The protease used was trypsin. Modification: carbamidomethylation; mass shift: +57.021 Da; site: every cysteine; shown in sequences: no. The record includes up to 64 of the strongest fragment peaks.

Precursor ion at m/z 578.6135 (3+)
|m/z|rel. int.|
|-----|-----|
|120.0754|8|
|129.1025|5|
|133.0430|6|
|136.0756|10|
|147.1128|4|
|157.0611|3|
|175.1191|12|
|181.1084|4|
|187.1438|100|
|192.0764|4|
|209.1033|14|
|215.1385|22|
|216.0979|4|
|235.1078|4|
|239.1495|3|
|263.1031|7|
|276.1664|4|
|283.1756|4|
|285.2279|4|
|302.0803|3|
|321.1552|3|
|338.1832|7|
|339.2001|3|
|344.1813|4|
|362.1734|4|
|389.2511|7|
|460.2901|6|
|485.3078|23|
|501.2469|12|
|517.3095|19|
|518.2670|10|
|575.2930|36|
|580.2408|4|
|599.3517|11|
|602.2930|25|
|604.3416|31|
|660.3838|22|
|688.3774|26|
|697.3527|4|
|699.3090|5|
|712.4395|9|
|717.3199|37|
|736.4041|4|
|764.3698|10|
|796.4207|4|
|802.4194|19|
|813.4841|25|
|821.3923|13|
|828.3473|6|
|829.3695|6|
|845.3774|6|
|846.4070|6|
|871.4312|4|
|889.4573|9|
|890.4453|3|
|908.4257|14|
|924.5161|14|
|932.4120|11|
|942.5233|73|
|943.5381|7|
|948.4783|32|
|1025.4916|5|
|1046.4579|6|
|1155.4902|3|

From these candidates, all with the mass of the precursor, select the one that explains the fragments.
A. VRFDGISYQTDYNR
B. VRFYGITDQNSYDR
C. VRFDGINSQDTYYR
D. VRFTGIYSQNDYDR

Option C: VRFDGINSQDTYYR.

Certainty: confident, 99%
Peak assignments:
imm Y: 136.0756
y1: 175.1191
b2-NH3: 239.1495
y2-NH3: 321.1552
y2: 338.1832
y3: 501.2469
b4: 518.2670
b5: 575.2930
y4: 602.2930
a6: 660.3838
b6: 688.3774
y5-H2O: 699.3090
y5: 717.3199
b7: 802.4194
y6-NH3: 828.3473
y6: 845.3774
b8: 889.4573
y7: 932.4120
y8: 1046.4579
Looks chimeric with: TIETLNPAAVK [z=2] - y1 147.1128, b2 215.1385, b3 344.1813, y5 485.3078, y6 599.3517, y7 712.4395, y8 813.4841, y9 942.5233